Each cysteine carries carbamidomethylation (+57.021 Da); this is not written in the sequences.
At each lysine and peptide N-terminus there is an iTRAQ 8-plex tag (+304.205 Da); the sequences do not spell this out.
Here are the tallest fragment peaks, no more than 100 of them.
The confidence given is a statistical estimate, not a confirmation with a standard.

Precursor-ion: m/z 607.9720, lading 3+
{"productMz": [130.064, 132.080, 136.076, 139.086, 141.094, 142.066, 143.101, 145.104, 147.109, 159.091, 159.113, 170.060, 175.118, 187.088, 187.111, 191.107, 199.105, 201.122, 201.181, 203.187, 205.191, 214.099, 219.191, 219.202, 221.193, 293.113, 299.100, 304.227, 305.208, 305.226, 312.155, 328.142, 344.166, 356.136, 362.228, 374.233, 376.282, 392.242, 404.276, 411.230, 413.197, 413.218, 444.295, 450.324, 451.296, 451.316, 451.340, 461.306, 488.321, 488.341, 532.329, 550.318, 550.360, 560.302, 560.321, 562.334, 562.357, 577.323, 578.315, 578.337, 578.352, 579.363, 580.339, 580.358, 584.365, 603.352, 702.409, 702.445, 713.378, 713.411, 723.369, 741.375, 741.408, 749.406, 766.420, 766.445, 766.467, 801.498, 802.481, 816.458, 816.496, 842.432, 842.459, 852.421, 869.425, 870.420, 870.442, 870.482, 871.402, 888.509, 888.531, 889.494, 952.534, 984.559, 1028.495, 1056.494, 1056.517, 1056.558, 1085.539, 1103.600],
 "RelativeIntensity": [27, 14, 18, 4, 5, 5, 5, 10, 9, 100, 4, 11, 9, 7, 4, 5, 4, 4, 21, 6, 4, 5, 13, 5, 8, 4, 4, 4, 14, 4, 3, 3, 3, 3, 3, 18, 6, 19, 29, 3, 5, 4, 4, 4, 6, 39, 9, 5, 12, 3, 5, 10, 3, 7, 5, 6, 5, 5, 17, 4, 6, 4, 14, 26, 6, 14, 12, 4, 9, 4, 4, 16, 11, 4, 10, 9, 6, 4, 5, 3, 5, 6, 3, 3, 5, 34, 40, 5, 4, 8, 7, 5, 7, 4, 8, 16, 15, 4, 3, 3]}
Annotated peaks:
136.076  imm. Y
159.091  imm. W
392.242  b1
451.316  y1
550.318  a2
560.321  b2-H2O
562.357  y2-H2O
578.315  b2
580.358  y2
713.378  a3
723.369  b3-H2O
741.375  b3
749.406  y3-NH3
766.445  y3
842.432  a4
852.421  b4-H2O
870.420  b4
952.534  y4
1056.517  b5
Match: SWYEWWEK [secure]
Chemical formula: C75[13C]14H120N18[15N]2O21
Monoisotopic mass: 1820.9347 Da
Backbone bonds with an ion: 7 of 7
Precursor neutral mass: 1820.894 Da
Order taken from the database: none

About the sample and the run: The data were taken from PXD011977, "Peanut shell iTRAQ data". Material from Arachis hypogaea was analysed. Sample conditions: run type: fraction series; material: shell; extract: high-pH reversed-phase peptide fraction; itraq channels: mixed treatment conditions. Protease for the digest: trypsin. Acquisition instrument: TripleTOF 5600.